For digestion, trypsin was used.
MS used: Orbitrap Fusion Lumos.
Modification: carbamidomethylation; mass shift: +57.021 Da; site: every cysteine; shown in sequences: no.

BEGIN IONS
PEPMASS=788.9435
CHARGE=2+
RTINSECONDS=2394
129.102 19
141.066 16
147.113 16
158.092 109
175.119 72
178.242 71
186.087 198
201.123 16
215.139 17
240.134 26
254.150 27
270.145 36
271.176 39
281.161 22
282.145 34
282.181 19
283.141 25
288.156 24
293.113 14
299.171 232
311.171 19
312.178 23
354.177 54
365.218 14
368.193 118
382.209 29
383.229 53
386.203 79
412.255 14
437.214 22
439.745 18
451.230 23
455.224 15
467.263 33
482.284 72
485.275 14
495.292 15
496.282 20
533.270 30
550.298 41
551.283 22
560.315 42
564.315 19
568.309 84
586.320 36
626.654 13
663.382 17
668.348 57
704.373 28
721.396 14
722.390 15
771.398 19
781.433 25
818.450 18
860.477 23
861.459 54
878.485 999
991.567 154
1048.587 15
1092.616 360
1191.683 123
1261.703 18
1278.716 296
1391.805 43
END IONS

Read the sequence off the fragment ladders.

For precursor m/z 788.9435 and charge 2+: neutral mass 1575.872 Da.

The y ions, taken from the C-terminus, build up from water plus a proton (19.018):
y1 175.119: +156.101 = R
y2 312.178: +137.059 = H
y4 482.284: +170.106 = a gap, perhaps A + V, or G + L/I
y(n) 668.348: +186.064 = a gap, perhaps W, or A + D, or E + G
y(n) 781.433: +113.085 = L/I
y(n) 878.485: +97.052 = P
y(n) 991.567: +113.082 = L/I
y(n) 1092.616: +101.049 = T
y(n) 1191.683: +99.067 = V
y(n) 1278.716: +87.033 = S
y(n) 1391.805: +113.089 = L/I
Delta mass, final y ion to intact peptide (MH+): 185.07 = a gap, perhaps A + N, or G + Q

b series | from N-terminus | start H+ (1.007):
b2 186.087: +185.080 = a gap, perhaps A + N, or G + Q
b3 299.171: +113.084 = L/I
b4 386.203: +87.032 = S
b5 485.275: +99.072 = V
b6 586.320: +101.045 = T

These steps get as far as [gap 185.080]LSVTLPL[gap 186.064][gap 170.106]HR, leaving the gaps open. L stands for leucine or isoleucine, which have the same mass.

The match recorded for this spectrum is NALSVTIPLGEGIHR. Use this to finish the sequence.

- NA: calculated 185.080, observed 185.080
- GE: calculated 186.064, observed 186.064
- GI: calculated 170.106, observed 170.106
Whole peptide: calculated 1575.873 Da, measured 1575.872.

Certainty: 99%
Matched peaks: y1 175.119; y2 312.178; y4 482.284; y6 668.348; y7 781.433; y8 878.485; y8(2+) 439.745; y9 991.567; y10 1092.616; y11 1191.683; y12 1278.716; y13 1391.805; b2 186.087; b3 299.171; b4 386.203; b5 485.275; b6 586.320; y8-H2O 860.477; y8-NH3 861.459; b3-H2O 281.161; b3-NH3 282.145; b4-H2O 368.193; b5-H2O 467.263; b6-H2O 568.309; a2 158.092; a3 271.176; internal-LS 201.123; internal-TI 215.139; internal-SVT-H2O 270.145; internal-SVT 288.156; internal-EGIH 437.214